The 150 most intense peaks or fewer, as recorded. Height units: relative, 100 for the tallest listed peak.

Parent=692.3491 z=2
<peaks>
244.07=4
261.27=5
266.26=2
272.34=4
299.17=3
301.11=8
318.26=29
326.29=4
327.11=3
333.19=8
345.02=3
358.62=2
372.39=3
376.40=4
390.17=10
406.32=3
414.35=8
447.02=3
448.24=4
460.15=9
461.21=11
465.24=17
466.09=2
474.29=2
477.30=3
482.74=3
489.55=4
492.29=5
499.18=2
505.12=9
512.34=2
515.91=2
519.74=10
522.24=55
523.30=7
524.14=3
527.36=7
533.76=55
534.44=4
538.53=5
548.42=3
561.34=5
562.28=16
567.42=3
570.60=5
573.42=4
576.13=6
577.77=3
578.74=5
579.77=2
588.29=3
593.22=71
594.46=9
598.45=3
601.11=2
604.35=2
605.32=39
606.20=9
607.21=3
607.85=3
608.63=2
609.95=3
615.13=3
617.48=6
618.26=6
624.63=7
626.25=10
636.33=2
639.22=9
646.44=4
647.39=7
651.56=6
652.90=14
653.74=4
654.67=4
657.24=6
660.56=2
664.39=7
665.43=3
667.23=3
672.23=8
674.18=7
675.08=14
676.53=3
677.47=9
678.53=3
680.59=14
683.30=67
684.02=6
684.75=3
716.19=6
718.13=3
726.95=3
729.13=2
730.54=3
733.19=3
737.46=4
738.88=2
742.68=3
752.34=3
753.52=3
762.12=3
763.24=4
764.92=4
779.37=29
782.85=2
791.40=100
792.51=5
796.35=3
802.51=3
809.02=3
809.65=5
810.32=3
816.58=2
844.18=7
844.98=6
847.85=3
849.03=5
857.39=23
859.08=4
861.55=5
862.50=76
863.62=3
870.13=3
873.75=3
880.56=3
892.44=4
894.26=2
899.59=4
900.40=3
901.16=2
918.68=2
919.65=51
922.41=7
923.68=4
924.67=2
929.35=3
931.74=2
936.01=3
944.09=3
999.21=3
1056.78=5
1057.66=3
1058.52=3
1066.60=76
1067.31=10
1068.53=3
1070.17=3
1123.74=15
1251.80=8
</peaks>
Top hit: [TMT6plex]-DFLWAGFGQN
Probability correct: 99%
Molecular formula: C63[13C]4H91N14[15N]O17
Calculated monoisotopic mass: 1382.6822 Da
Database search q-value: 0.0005
Taxon: Paratrimastix pyriformis
Observed mass: 1382.684 Da
Specificity: one end was not made by the enzyme
Order not shown by the fragments: D1-F2
Peak assignments: 261.27 (y2), 318.26 (y3), 465.24 (y4), 522.24 (y5), 593.22 (y6), 779.37 (y7), 892.44 (y8), 492.29 (b2), 605.32 (b3), 791.40 (b4), 862.50 (b5), 919.65 (b6), 1066.60 (b7), 1123.74 (b8), 1251.80 (b9), 505.12 (y5-NH3), 474.29 (b2-H2O), 683.30 (prec-H2O++), 466.09 (y4 isotope), 523.30 (y5 isotope), 606.20 (b3 isotope), 792.51 (b4 isotope), 863.62 (b5 isotope)

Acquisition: Species: Paratrimastix pyriformis. Conditions of this sample: material: cells; tmt channels: differential centrifugation subcellular fractions (LOPIT). The peptides result from digestion with trypsin. Setup: Orbitrap Fusion, CID. Expect fragment mass errors of up to 0.5 m/z.